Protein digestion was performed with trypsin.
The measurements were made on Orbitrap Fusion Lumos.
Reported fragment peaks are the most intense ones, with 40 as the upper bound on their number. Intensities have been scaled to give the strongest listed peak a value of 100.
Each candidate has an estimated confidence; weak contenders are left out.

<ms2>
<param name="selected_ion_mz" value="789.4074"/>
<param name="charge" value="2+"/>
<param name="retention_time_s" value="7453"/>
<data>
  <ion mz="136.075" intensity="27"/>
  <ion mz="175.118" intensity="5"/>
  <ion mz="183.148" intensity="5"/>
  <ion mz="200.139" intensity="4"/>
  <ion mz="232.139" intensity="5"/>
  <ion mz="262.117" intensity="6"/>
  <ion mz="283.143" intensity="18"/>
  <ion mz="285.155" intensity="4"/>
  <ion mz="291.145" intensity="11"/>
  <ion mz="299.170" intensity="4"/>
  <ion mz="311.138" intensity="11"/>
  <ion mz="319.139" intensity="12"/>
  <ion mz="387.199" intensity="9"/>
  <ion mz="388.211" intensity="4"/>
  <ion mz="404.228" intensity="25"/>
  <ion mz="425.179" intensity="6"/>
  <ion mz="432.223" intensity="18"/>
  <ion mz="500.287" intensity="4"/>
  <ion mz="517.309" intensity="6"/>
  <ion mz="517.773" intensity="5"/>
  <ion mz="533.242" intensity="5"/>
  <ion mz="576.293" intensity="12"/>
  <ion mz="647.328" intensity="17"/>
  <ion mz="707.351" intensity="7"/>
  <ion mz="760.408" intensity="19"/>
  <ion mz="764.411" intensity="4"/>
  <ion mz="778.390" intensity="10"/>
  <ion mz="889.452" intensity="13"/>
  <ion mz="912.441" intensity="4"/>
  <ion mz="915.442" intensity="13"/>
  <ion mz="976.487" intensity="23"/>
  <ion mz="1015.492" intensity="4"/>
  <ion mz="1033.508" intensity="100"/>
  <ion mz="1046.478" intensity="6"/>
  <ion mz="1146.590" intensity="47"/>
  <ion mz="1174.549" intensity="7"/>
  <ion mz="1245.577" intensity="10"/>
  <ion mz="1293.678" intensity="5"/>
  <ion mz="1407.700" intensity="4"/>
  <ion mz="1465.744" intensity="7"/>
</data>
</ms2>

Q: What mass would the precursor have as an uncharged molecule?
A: The expression (m/z − 1.00728) × 2 evaluates to 1576.800 Da.

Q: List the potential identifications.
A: IGGGFLGSELAC[+57.0215]ALGR (0.99)

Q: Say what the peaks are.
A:
1033.508  y10
1146.590  y11
404.228  a5
976.487  y9
760.408  y7
432.223  b5
647.328  y6
889.452  y8
576.293  y5
319.139  int(GGGF)
262.117  int(GGF)
175.118  y1
232.139  y2
1407.700  y14
285.155  b4
200.139  a3
1015.492  y10-H2O

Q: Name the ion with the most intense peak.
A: m/z 1033.508 is y10: the last 10 residues (GSELACALGR), charge 1+.

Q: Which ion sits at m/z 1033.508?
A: m/z 1033.508 is labelled y10, which refers to the last 10 residues (GSELACALGR), charge 1+.

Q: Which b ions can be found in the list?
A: b4 and b5.